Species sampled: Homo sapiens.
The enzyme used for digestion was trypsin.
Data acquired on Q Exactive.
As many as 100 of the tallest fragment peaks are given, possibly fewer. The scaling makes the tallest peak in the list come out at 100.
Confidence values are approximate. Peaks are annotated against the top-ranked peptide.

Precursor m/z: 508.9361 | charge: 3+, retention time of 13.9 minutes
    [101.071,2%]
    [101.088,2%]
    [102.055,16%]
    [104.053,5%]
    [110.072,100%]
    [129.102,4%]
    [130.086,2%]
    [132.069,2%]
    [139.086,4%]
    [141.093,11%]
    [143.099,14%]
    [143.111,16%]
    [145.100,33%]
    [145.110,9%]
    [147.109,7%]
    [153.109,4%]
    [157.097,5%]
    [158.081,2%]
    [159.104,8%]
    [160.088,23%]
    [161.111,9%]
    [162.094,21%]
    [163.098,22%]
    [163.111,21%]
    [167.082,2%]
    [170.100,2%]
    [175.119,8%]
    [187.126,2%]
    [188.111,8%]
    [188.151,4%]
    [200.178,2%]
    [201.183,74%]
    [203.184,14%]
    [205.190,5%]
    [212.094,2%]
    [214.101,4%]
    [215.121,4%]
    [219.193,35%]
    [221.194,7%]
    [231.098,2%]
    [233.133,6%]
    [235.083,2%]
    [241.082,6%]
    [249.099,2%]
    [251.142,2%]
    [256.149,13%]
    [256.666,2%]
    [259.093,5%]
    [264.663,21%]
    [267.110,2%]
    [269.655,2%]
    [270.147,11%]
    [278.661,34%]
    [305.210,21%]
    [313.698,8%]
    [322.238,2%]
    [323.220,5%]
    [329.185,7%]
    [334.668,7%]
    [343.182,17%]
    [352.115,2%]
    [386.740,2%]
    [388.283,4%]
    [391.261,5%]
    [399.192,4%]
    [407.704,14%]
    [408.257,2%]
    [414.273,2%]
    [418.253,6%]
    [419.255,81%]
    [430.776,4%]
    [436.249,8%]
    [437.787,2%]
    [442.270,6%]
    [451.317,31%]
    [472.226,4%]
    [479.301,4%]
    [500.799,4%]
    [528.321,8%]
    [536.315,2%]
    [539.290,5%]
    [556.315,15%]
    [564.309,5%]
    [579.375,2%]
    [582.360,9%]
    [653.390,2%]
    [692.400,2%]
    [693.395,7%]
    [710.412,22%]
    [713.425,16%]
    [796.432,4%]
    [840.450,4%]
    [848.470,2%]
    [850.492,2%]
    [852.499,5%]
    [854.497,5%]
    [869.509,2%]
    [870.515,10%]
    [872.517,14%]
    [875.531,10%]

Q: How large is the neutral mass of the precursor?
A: That works out to 1523.786 Da: (m/z − 1.00728) × 3.

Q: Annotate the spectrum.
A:
  451.32 y1+
  582.36 y2+
  840.45 y4+
  419.26 b1+
  556.32 b2+
  278.66 b2++
  343.18 b3++
  407.70 b4++
  472.23 b5++
  693.40 y3-H2O+
  539.29 b2-NH3+
  269.66 b2-H2O++
  270.15 b2-NH3++
  334.67 b3-NH3++
  399.19 b4-NH3++
  391.26 a1+
  528.32 a2+
  102.06 imm. E
  104.05 imm. M
  110.07 imm. H
  305.21 intact tag

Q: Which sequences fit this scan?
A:
1. [+304.2054]-NHEEEMK[+304.2054] 99%